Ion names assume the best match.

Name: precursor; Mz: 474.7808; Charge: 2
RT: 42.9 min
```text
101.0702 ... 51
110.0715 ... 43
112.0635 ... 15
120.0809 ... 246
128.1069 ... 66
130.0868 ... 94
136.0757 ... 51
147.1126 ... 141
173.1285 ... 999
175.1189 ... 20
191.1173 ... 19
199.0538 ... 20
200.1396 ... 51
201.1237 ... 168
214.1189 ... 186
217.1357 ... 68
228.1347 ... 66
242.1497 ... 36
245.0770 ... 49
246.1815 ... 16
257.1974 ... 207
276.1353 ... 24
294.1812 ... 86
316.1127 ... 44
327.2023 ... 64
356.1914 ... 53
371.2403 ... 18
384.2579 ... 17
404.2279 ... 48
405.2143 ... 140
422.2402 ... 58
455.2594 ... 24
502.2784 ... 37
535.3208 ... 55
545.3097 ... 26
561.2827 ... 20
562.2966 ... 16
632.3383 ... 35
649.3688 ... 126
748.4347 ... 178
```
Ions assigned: 173.13 is a2, 120.08 is imm. F, 214.12 is VN internal, 748.43 is y6, 201.12 is b2, 147.11 is y1, 405.21 is y3-17, 649.37 is y5, 130.09 is y1-17, 294.18 is y2, 228.13 is NI internal, 327.20 is IVN internal, 422.24 is y3, 535.32 is y4, 356.19 is NIQ internal, 101.07 is imm. Q, 200.14 is NI-28 internal, 404.23 is y3-18, 242.15 is IQ internal, 632.34 is y5-17, 455.26 is VNIQ internal, 276.14 is QF internal
Proposed sequence: SIVNIQFK
Assignment confidence: near certain
Runners-up: none
PTMs: none
Elemental formula: C44H73N11O12
Calculated monoisotopic mass: 947.5440 Da
Error: +3.2 ppm
Intensity explained: 80%
Bond coverage: 6 of 7
From protein: Outer membrane protein assembly factor BamA (TPE_0344, S5ZS06)
Location: 31-38

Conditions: Sample details: organism: Treponema pedis; material: cell pellet. Cleavage enzyme: trypsin. Acquisition instrument: Q Exactive.